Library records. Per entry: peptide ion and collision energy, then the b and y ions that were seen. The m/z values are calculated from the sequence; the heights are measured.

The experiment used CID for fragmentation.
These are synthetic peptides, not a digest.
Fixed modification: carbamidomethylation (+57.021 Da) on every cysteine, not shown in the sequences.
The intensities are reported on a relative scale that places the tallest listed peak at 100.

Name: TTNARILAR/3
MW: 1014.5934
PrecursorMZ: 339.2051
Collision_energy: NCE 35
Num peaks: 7
175.119 8 y1
203.103 12 b2
246.156 1 y2
350.235 7 y6^2
359.240 1 y3
407.256 100 y7^2
457.780 28 y8^2

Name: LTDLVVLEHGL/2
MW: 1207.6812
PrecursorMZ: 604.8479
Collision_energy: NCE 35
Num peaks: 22
215.139 7 b2
284.658 11 y5^2
326.182 18 y3
330.166 20 b3
443.250 21 b4
455.225 30 y4
497.782 5 y9^2
510.790 9 b9^2
539.301 9 b10^2
542.318 52 b5
548.306 5 y10^2
568.309 66 y5
641.387 34 b6
667.377 100 y6
754.471 21 b7
766.446 52 y7
879.530 7 y8
883.513 12 b8
994.557 29 y9
1020.572 9 b9
1077.594 4 b10
1095.604 4 y10

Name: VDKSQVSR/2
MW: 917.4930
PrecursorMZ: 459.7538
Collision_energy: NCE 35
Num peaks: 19
175.119 7 y1
215.103 4 b2
215.618 2 b4^2
245.143 2 y4^2
262.151 9 y2
329.182 1 b6^2
343.198 12 b3
352.706 100 y6^2
361.219 11 y3
372.698 1 b7^2
410.220 39 y7^2
430.230 7 b4
489.278 15 y4
558.288 9 b5
576.310 75 y5
657.357 4 b6
704.405 13 y6
744.389 3 b7
819.432 3 y7

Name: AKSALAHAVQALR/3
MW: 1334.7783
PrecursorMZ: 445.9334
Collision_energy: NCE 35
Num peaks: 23
175.119 1 y1
200.139 12 b2
271.668 1 b6^2
287.171 1 b3
288.203 2 y2
340.198 11 b7^2
359.240 3 y3
375.716 9 b8^2
397.735 7 y7^2
425.251 5 b9^2
433.254 7 y8^2
487.299 12 y4
489.796 6 y9^2
524.799 2 b11^2
525.314 17 y10^2
542.330 2 b6
568.830 100 y11^2
581.341 1 b12^2
586.367 10 y5
632.878 2 y12^2
657.404 11 y6
679.389 2 b7
794.463 2 y7

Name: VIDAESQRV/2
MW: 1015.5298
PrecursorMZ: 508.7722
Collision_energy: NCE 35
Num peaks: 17
213.160 23 b2
274.187 6 y2
328.187 12 b3
345.182 3 y6^2
399.224 9 b4
402.246 9 y3
450.233 60 b8^2
459.238 23 y8^2
489.278 33 y4
528.266 12 b5
615.298 2 b6
618.321 18 y5
689.358 15 y6
743.357 5 b7
804.385 100 y7
899.458 6 b8
917.469 2 y8

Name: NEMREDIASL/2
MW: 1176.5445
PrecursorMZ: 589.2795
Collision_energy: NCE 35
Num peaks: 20
219.134 41 y2
244.093 6 b2
290.171 18 y3
375.133 3 b3
403.255 4 y4
444.698 8 b7^2
467.737 2 y8^2
480.216 27 b8^2
518.282 2 y5
523.732 100 b9^2
531.234 5 b4
532.258 3 y9^2
647.325 2 y6
660.277 3 b5
775.304 13 b6
803.426 8 y7
888.388 65 b7
934.466 19 y8
959.425 99 b8
1046.457 11 b9

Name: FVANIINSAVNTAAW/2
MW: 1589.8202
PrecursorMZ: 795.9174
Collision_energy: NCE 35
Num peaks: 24
247.144 1 b2
276.134 15 y2
318.181 3 b3
347.171 4 y3
432.224 4 b4
448.219 5 y4
545.308 26 b5
562.262 24 y5
658.392 100 b6
661.330 21 y6
732.367 13 y7
772.435 17 b7
819.400 14 y8
859.467 11 b8
930.504 18 b9
933.442 41 y9
1029.573 47 b10
1046.526 25 y10
1143.616 12 b11
1159.611 4 y11
1244.663 11 b12
1273.654 5 y12
1315.700 43 b13
1386.738 41 b14

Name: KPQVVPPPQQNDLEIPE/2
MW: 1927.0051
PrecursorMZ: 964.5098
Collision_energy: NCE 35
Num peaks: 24
354.214 2 b3
358.197 3 y3
453.282 5 b4
552.350 100 b5
649.403 6 b6
664.852 1 b12^2
715.351 1 y6
721.394 2 b13^2
746.456 2 b7
785.915 18 b14^2
829.394 10 y7
842.457 88 b15^2
843.509 100 b8
890.983 11 b16^2
1099.626 1 b10
1182.564 1 y10
1213.669 1 b11
1279.616 1 y11
1328.696 3 b12
1376.669 38 y12
1441.780 4 b13
1475.738 1 y13
1570.822 8 b14
1683.906 35 b15

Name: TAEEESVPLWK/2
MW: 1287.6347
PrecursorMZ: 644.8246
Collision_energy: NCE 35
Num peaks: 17
302.135 5 b3
333.192 6 y2
429.740 2 y7^2
431.177 6 b4
446.276 5 y3
494.261 1 y8^2
543.329 100 y4
558.782 18 y9^2
560.220 13 b5
594.301 2 y10^2
729.429 30 y6
746.320 20 b7
858.472 16 y7
956.457 2 b9
987.515 15 y8
1116.557 13 y9
1142.536 6 b10

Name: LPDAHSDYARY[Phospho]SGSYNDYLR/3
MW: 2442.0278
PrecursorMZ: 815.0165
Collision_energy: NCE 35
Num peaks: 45
283.650 4 y4^2
288.203 1 y2
326.171 6 b3
368.667 3 b7^2
397.208 3 b4
422.203 3 y6^2
451.266 31 y3
465.719 4 y7^2
485.717 4 b9^2
534.267 17 b5
537.746 6 y9^2
563.767 3 b10^2
566.293 7 y4
621.299 8 b6
659.261 6 y10^2
680.336 11 y5
685.282 14 b11^2
728.798 31 b12^2
736.326 24 b7
737.312 17 y11^2
757.309 33 b13^2
772.830 31 y12^2
800.825 14 b14^2
843.400 8 y6
854.362 74 y13^2
882.357 8 b15^2
899.389 4 b8
911.875 18 y14^2
930.432 11 y7
939.378 7 b16^2
955.391 100 y15^2
970.427 3 b9
987.453 32 y8
996.892 33 b17^2
1023.921 53 y16^2
1059.439 51 y17^2
1074.485 8 y9
1078.423 14 b18^2
1116.953 57 y18^2
1126.528 19 b10
1134.965 61 b19^2
1165.479 14 y19^2
1317.515 4 y10
1369.557 1 b11
1707.716 1 y13